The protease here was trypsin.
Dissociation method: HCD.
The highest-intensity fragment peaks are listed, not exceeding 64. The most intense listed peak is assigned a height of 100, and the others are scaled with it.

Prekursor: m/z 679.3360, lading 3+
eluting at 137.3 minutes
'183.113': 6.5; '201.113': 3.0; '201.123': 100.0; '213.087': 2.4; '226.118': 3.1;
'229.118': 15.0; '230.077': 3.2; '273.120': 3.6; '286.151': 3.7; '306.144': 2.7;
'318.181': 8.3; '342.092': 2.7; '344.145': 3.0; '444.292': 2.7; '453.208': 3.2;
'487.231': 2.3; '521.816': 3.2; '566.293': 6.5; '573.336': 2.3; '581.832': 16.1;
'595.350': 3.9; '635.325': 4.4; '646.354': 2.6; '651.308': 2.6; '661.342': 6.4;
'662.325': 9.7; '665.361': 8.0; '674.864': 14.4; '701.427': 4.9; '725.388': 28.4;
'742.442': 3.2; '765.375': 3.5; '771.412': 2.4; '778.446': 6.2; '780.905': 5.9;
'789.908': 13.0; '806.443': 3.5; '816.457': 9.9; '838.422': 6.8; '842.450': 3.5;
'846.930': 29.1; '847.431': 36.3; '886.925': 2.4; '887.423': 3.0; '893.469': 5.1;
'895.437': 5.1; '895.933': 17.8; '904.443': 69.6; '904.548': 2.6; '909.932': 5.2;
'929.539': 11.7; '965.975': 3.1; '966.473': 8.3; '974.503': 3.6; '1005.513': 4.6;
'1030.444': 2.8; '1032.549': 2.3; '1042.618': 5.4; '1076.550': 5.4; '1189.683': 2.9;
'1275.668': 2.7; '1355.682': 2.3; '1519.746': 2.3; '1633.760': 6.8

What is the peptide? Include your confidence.
DIDNETGELRDIVLYDR
Estimated confidence: high, 99%
Alternative assignments: none close

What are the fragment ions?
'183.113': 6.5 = ?; '201.113': 3.0 = ?; '201.123': 100.0 = a2; '213.087': 2.4 = ?; '226.118': 3.1 = ?;
'229.118': 15.0 = b2; '230.077': 3.2 = int. DN; '273.120': 3.6 = y2-NH3; '286.151': 3.7 = ?; '306.144': 2.7 = ?;
'318.181': 8.3 = ?; '342.092': 2.7 = ?; '344.145': 3.0 = b3; '444.292': 2.7 = ?; '453.208': 3.2 = y3;
'487.231': 2.3 = ?; '521.816': 3.2 = ?; '566.293': 6.5 = y4; '573.336': 2.3 = ?; '581.832': 16.1 = y9++;
'595.350': 3.9 = ?; '635.325': 4.4 = ?; '646.354': 2.6 = y10++; '651.308': 2.6 = ?; '661.342': 6.4 = ?;
'662.325': 9.7 = ?; '665.361': 8.0 = y5; '674.864': 14.4 = y11++; '701.427': 4.9 = ?; '725.388': 28.4 = y12++;
'742.442': 3.2 = ?; '765.375': 3.5 = ?; '771.412': 2.4 = ?; '778.446': 6.2 = y6; '780.905': 5.9 = y13-H2O++;
'789.908': 13.0 = y13++; '806.443': 3.5 = ?; '816.457': 9.9 = ?; '838.422': 6.8 = y14-NH3++; '842.450': 3.5 = ?;
'846.930': 29.1 = y14++; '847.431': 36.3 = y14++ isotope; '886.925': 2.4 = ?; '887.423': 3.0 = ?; '893.469': 5.1 = y7;
'895.437': 5.1 = y15-H2O++; '895.933': 17.8 = y15-NH3++; '904.443': 69.6 = y15++; '904.548': 2.6 = ?; '909.932': 5.2 = ?;
'929.539': 11.7 = ?; '965.975': 3.1 = ?; '966.473': 8.3 = ?; '974.503': 3.6 = ?; '1005.513': 4.6 = ?;
'1030.444': 2.8 = ?; '1032.549': 2.3 = y8-NH3; '1042.618': 5.4 = ?; '1076.550': 5.4 = ?; '1189.683': 2.9 = ?;
'1275.668': 2.7 = ?; '1355.682': 2.3 = ?; '1519.746': 2.3 = ?; '1633.760': 6.8 = ?